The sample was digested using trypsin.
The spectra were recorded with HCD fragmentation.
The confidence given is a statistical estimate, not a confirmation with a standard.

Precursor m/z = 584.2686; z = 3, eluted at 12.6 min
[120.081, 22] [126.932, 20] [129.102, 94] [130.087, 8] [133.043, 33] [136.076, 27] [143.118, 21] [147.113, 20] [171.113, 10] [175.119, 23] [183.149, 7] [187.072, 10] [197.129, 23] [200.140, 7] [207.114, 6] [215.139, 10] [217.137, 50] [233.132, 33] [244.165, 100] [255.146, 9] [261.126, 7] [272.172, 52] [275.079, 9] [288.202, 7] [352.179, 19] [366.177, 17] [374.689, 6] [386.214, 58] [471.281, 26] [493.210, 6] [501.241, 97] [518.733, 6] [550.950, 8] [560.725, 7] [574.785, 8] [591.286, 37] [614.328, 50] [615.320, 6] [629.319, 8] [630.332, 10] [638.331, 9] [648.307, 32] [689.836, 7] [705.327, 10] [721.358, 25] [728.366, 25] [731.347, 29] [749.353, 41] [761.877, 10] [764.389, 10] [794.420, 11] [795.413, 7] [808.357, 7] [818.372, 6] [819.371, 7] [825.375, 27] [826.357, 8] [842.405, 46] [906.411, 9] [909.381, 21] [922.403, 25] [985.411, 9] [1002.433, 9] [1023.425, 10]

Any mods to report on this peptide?
Yes (carbamidomethylation on C8).

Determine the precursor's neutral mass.
(m/z − 1.00728) × 3 = 1749.784 Da.

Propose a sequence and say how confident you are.
FRTADGTC[+57.0215]NNLDNPR
Chance of being right: 99%

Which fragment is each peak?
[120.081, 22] [F immonium] [126.932, 20] [unassigned] [129.102, 94] [unassigned] [130.087, 8] [unassigned] [133.043, 33] [C(cam) immonium] [136.076, 27] [unassigned] [143.118, 21] [unassigned] [147.113, 20] [unassigned] [171.113, 10] [unassigned] [175.119, 23] [y(1)] [183.149, 7] [unassigned] [187.072, 10] [int. AD] [197.129, 23] [unassigned] [200.140, 7] [unassigned] [207.114, 6] [unassigned] [215.139, 10] [unassigned] [217.137, 50] [unassigned] [233.132, 33] [unassigned] [244.165, 100] [unassigned] [255.146, 9] [y(2)-NH3] [261.126, 7] [unassigned] [272.172, 52] [y(2)] [275.079, 9] [int. C[+57.0215]N] [288.202, 7] [unassigned] [352.179, 19] [unassigned] [366.177, 17] [b(7)-H2O++] [374.689, 6] [unassigned] [386.214, 58] [y(3)] [471.281, 26] [unassigned] [493.210, 6] [y(8)-NH3++] [501.241, 97] [y(4)] [518.733, 6] [unassigned] [550.950, 8] [unassigned] [560.725, 7] [b(10)-NH3++] [574.785, 8] [unassigned] [591.286, 37] [b(5)] [614.328, 50] [y(5)] [615.320, 6] [unassigned] [629.319, 8] [unassigned] [630.332, 10] [unassigned] [638.331, 9] [unassigned] [648.307, 32] [b(6)] [689.836, 7] [unassigned] [705.327, 10] [unassigned] [721.358, 25] [a(7)] [728.366, 25] [y(6)] [731.347, 29] [b(7)-H2O] [749.353, 41] [b(7)] [761.877, 10] [unassigned] [764.389, 10] [unassigned] [794.420, 11] [unassigned] [795.413, 7] [unassigned] [808.357, 7] [unassigned] [818.372, 6] [unassigned] [819.371, 7] [unassigned] [825.375, 27] [y(7)-NH3] [826.357, 8] [unassigned] [842.405, 46] [y(7)] [906.411, 9] [unassigned] [909.381, 21] [b(8)] [922.403, 25] [unassigned] [985.411, 9] [y(8)-NH3] [1002.433, 9] [y(8)] [1023.425, 10] [b(9)]

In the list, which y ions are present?
y1, y2, y3, y4, y5, y6, y7 and y8.

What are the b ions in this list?
b5, b6, b7, b8 and b9.

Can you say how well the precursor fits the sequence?
The calculated m/z equals 584.2690; accordingly, the error equals -0.7 ppm.